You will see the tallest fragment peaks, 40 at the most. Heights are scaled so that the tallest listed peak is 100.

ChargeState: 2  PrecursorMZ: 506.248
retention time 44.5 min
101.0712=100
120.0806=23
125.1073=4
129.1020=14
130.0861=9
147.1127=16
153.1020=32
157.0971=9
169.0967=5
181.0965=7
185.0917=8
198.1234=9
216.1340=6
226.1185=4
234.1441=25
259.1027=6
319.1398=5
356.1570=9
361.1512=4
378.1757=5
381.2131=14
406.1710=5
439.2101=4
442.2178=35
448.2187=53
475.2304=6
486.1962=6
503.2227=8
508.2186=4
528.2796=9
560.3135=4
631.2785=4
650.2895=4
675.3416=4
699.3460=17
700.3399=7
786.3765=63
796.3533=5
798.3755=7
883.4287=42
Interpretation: (+57.02)-APSGNFFSK
How sure: fairly confident, 90%
Next best: none close
Modifications: carbamidomethylation on the N-terminus | Molecular formula: C46H66N12O14 | Monoisotopic mass: 1010.4821 Da | Share of listed intensity explained: 74% | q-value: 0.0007 | Source protein: Antifreeze protein (D9Q98_007846, A0A9D4THN4) | Position in protein: 217-225 | Species: Chlorella vulgaris
Peaks accounted for: 101.0712 -> a1, 120.0806 -> immonium F, 129.1020 -> y1-H2O, 130.0861 -> y1-NH3, 147.1127 -> y1, 157.0971 -> internal-PS-CO, 185.0917 -> internal-PS, 198.1234 -> a2, 216.1340 -> y2-H2O, 226.1185 -> b2, 234.1441 -> y2, 259.1027 -> internal-SGN, 319.1398 -> internal-GNF, 356.1570 -> internal-PSGN, 381.2131 -> y3, 406.1710 -> internal-SGNF, 442.2178 -> y8^2, 503.2227 -> internal-PSGNF, 528.2796 -> y4, 631.2785 -> b6, 650.2895 -> internal-PSGNFF, 699.3460 -> y6, 786.3765 -> y7, 883.4287 -> y8

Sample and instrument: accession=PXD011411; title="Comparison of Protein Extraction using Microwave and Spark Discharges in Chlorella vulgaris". Species of origin: Chlorella vulgaris. Recorded for this sample: material: whole cells; treatment: spark discharge; extract: pellet; time: directly processed. Peptides were generated by digestion with trypsin. Fragment spectra were generated by HCD and measured on Q Exactive.